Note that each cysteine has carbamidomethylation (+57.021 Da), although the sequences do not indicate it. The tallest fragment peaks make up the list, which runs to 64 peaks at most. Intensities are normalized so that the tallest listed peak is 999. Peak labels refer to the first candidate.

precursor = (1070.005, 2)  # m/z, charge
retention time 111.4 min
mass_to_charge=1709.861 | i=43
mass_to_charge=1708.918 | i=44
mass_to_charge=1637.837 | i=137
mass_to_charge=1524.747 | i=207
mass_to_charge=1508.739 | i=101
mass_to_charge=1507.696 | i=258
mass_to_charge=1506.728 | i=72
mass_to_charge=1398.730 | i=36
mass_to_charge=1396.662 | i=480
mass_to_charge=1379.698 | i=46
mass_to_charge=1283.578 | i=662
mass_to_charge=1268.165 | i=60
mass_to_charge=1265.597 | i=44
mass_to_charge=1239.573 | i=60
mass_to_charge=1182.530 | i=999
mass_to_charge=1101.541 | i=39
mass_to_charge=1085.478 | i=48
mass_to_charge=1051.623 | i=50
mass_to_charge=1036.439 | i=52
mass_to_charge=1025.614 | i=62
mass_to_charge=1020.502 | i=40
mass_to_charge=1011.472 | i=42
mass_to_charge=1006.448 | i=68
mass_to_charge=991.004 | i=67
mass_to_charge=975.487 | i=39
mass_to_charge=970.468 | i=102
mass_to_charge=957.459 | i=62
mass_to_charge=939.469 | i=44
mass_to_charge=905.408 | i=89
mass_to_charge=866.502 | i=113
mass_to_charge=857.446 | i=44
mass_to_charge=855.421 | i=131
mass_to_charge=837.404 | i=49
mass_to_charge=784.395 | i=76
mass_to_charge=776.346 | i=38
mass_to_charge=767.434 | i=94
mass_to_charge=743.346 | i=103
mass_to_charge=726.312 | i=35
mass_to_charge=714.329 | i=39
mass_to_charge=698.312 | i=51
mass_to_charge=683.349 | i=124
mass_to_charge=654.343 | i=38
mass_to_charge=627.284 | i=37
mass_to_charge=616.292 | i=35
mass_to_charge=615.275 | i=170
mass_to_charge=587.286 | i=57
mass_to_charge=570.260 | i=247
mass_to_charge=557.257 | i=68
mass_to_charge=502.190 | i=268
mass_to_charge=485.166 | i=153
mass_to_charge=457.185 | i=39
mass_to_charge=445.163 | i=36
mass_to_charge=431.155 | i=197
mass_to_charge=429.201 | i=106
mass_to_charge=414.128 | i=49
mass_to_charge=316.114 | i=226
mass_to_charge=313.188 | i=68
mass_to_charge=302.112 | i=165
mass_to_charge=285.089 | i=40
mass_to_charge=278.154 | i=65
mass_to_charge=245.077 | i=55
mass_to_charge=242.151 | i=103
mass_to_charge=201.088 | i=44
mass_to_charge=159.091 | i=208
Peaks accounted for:
278.154 → y2
570.260 → y4
683.349 → y5
784.395 → y6
855.421 → y7
970.468 → y8
1085.478 → y9
1182.530 → y10
1283.578 → y11
1396.662 → y12
1524.747 → y13
1637.837 → y14
302.112 → b2
431.155 → b3
502.190 → b4
615.275 → b5
743.346 → b6
957.459 → b8
837.404 → y7-H2O
1265.597 → y11-H2O
1506.728 → y13-H2O
1507.696 → y13-NH3
726.312 → b6-NH3
939.469 → b8-H2O
201.088 → internal EA
242.151 → internal LQ
245.077 → internal DE
313.188 → internal ALQ
316.114 → internal DEA
159.091 → W immonium
Peptide: WDEALQLTPDDATLYEMK, 90%
Modified residues: none; Elemental formula: C95H143N21O33S; Intensity explained: 73%; Cleavages seen: 14 of 17; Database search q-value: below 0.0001; Protein match: Tetratricopeptide repeat domain 33 (Ttc33, G3HHG9); Location: 82-99; Measured neutral mass: 2137.995 Da; Stretches of unproven order: W1-D2, Y15-E16, M17-K18

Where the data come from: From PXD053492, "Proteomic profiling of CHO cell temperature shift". Source organism: Cricetulus griseus. Sample details: strain: CHO-K1 (monoclonal antibody producing); material: cells; medium: SFM-II; treatment: 37 °C (no shift). Cleavage enzyme: trypsin. Measured on Orbitrap Eclipse (HCD).